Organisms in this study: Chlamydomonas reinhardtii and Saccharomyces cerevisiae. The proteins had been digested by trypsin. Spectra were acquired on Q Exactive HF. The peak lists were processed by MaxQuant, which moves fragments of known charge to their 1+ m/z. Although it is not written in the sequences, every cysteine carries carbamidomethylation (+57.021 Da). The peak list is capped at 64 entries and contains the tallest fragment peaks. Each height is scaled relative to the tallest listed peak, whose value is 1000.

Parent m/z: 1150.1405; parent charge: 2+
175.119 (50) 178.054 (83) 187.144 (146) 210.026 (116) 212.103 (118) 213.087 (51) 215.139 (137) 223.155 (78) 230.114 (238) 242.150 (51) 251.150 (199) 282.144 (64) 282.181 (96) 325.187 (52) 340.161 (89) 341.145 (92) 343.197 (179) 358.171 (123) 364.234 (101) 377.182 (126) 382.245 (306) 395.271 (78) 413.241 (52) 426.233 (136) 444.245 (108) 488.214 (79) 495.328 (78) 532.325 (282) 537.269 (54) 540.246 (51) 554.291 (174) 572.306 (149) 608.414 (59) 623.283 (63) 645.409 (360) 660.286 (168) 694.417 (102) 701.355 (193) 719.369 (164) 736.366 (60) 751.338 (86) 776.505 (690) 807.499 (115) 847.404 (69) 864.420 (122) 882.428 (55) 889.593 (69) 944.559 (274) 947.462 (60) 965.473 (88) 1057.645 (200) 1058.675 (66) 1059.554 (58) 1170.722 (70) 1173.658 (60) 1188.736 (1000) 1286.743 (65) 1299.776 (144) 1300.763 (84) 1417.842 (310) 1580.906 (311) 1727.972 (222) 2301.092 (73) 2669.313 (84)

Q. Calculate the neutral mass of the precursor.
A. By the relation M = (m/z − 1.00728) × 2, M is 2298.266 Da.

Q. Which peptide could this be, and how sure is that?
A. TLQTQFYTQPTTLPALIHIL (99%)

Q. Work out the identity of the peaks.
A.
187.144	a2
212.103	int(QT-H2O)
215.139	b2
223.155	int(IH-CO)
230.114	int(QT)
242.150	int(LQ)
251.150	int(IH)
282.181	int(LPA)
325.187	b3-H2O
340.161	int(QTQ-H2O)
343.197	b3
358.171	int(QTQ)
364.234	y3-H2O
377.182	int(TQF)
382.245	y3
413.241	int(PTTL)
426.233	b4-H2O
444.245	b4
495.328	y4
532.325	int(PALIH)
540.246	int(TQFY)
554.291	b5-H2O
572.306	b5
608.414	y5
645.409	int(PALIHI)
701.355	b6-H2O
719.369	b6
776.505	y7
864.420	b7-H2O
882.428	b7
889.593	y8
965.473	b8-H2O
1170.722	y11-H2O
1188.736	y11
1299.776	y12-NH3
1417.842	y13
1580.906	y14
1727.972	y15